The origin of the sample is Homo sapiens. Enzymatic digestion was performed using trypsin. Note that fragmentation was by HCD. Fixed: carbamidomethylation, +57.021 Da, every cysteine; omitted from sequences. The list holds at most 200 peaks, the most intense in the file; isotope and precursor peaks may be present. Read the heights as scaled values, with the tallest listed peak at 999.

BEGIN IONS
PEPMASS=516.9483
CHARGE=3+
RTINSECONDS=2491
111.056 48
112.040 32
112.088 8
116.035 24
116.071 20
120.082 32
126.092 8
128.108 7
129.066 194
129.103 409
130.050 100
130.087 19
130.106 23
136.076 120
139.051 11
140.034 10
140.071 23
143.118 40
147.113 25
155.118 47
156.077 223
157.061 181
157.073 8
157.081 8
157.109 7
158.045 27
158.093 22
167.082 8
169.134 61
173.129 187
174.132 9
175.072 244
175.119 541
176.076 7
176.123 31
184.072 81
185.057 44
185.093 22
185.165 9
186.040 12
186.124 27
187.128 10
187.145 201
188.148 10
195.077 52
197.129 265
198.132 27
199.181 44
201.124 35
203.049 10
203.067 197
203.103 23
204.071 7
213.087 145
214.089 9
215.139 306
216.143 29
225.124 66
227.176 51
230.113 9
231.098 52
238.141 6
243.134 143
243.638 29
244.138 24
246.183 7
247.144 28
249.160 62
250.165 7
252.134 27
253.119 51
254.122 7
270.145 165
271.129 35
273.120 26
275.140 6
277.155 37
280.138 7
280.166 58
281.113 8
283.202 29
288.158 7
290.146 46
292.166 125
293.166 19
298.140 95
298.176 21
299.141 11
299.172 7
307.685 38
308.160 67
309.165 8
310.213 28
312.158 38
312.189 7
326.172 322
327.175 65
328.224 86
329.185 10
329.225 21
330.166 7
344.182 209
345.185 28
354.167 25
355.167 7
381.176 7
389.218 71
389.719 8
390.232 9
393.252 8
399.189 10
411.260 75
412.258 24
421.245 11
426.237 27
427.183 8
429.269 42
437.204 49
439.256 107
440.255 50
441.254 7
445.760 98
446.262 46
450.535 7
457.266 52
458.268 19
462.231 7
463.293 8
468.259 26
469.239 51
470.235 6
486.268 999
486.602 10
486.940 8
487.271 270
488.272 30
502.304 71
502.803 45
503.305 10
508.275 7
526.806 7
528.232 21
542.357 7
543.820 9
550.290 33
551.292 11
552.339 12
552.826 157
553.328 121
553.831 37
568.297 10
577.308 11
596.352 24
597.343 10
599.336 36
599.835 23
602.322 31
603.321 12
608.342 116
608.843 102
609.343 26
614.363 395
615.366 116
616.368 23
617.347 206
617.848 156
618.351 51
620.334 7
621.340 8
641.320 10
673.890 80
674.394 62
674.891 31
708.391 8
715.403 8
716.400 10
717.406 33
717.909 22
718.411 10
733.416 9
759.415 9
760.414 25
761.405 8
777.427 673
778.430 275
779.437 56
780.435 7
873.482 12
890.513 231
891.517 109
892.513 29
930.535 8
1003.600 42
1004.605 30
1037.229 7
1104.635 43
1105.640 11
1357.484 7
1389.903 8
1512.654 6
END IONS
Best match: N[+0.9840]SLETLLYKPVDR (99%)
Mods: deamidation on N1; Theoretical neutral mass: 1547.8195 Da; Mass error: +2.3 ppm; From protein: Breakpoint cluster region protein (BCR, P11274); Protein positions: 637-649; Organism: Homo sapiens; Measured neutral mass: 1547.823 Da; Order not shown by the fragments: none
Fragment assignments: 112.088 [imm R-NH3] | 136.076 [imm Y] | 157.109 [y1-H2O] | 158.093 [y1-NH3] | 169.134 [internal-PV-CO] | 173.129 [internal-SL-CO] | 174.132 [internal-SL-CO isotope] | 175.072 [a2] | 175.119 [y1] | 176.076 [a2 isotope] | 176.123 [y1 isotope] | 185.057 [b2-H2O] | 186.040 [b2-NH3] | 187.145 [internal-TL-CO] | 188.148 [internal-TL-CO isotope] | 197.129 [internal-PV] | 198.132 [internal-PV isotope] | 199.181 [internal-LL-CO] | 201.124 [internal-SL] | 203.067 [b2] | 203.103 [internal-ET-CO] | 204.071 [b2 isotope] | 213.087 [internal-ET-H2O] | 214.089 [internal-ET-H2O isotope] | 215.139 [internal-TL] | 216.143 [internal-TL isotope] | 225.124 [internal-LE-H2O] | 227.176 [internal-LL] | 231.098 [internal-ET] | 243.134 [internal-LE] | 244.138 [internal-LE isotope] | 249.160 [internal-LY-CO] | 250.165 [internal-LY-CO isotope] | 273.120 [y2-NH3] | 277.155 [internal-LY] | 288.158 [a3] | 290.146 [y2] | 292.166 [internal-YK] | 293.166 [internal-YK isotope] | 298.140 [b3-H2O] | 299.141 [b3-H2O isotope] | 299.172 [y5-NH3++] | 307.685 [y5++] | 310.213 [internal-TLL-H2O] | 312.158 [internal-PVD] | 326.172 [internal-LET-H2O] | 327.175 [internal-LET-H2O isotope] | 328.224 [internal-TLL] | 329.225 [internal-TLL isotope] | 330.166 [internal-SLE] | 344.182 [internal-LET] | 345.185 [internal-LET isotope] | 389.218 [y3] | 427.183 [b4-H2O] | 445.760 [y7++] | 446.262 [y7++ isotope] | 457.266 [internal-LETL] | 458.268 [internal-LETL isotope] | 468.259 [y4-H2O] | 469.239 [y4-NH3] | 486.268 [y4] | 487.271 [y4 isotope] | 488.272 [y4 2nd isotope] | 502.304 [y8++] | 502.803 [y8++ isotope] | 503.305 [y8++ 2nd isotope] | 528.232 [b5-H2O] | 543.820 [y9-H2O++] | 552.826 [y9++] | 553.328 [y9++ isotope] | 553.831 [y9++ 2nd isotope] | 596.352 [y5-H2O] | 597.343 [y5-NH3] | 608.342 [y10-H2O++] | 608.843 [y10-H2O++ isotope] | 609.343 [y10-H2O++ 2nd isotope] | 614.363 [y5] | 615.366 [y5 isotope] | 616.368 [y5 2nd isotope] | 617.347 [y10++] | 617.848 [y10++ isotope] | 618.351 [y10++ 2nd isotope] | 621.340 [b11-H2O++] | 641.320 [b6-H2O] | 673.890 [y11++] | 674.394 [y11++ isotope] | 674.891 [y11++ 2nd isotope] | 717.406 [y12++] | 717.909 [y12++ isotope] | 718.411 [y12++ 2nd isotope] | 759.415 [y6-H2O] | 777.427 [y6] | 778.430 [y6 isotope] | 779.437 [y6 2nd isotope] | 780.435 [y6 3rd isotope] | 873.482 [y7-NH3] | 890.513 [y7] | 891.517 [y7 isotope] | 892.513 [y7 2nd isotope] | 1003.600 [y8] | 1004.605 [y8 isotope] | 1104.635 [y9] | 1105.640 [y9 isotope]